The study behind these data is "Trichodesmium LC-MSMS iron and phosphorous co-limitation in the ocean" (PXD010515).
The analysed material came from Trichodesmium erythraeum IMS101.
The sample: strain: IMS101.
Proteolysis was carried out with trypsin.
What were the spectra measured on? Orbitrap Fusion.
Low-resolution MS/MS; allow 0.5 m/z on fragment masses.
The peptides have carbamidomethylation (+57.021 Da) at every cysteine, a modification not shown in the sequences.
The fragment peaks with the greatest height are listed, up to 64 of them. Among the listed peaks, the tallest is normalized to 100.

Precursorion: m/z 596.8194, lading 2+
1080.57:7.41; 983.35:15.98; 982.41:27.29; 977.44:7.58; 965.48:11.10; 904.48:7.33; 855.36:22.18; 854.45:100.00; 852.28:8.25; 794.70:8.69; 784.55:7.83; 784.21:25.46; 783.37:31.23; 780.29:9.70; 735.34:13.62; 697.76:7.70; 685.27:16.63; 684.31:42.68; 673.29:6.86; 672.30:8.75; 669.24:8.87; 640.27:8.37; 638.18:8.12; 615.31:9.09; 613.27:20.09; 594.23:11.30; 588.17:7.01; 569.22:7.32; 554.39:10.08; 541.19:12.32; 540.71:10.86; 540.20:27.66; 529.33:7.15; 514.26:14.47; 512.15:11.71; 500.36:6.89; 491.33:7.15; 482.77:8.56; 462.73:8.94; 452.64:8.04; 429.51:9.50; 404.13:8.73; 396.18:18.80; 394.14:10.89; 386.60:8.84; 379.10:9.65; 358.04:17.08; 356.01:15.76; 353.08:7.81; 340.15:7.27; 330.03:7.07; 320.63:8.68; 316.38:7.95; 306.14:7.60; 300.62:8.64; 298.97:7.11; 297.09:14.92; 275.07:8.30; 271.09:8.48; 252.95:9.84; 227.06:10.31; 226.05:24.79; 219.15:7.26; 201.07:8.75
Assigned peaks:
512.15  y4
613.27  y5
684.31  y6
783.37  y7
854.45  y8
982.41  y9
965.48  y9-NH3
491.33  b5-H2O
685.27  y6 M+1
983.35  y9 M+1
Likeliest peptide: IPQAVATSSYR (high)
Modifications: none | Elemental formula: C52H85N15O17 | Precursor error: -0.5 ppm | Intensity explained: 33% | From protein: HAD-superfamily hydrolase, subfamily IA, variant 3 (Tery_0680, Q118F7) | Residues: 106-116 | Protein's organism: Trichodesmium erythraeum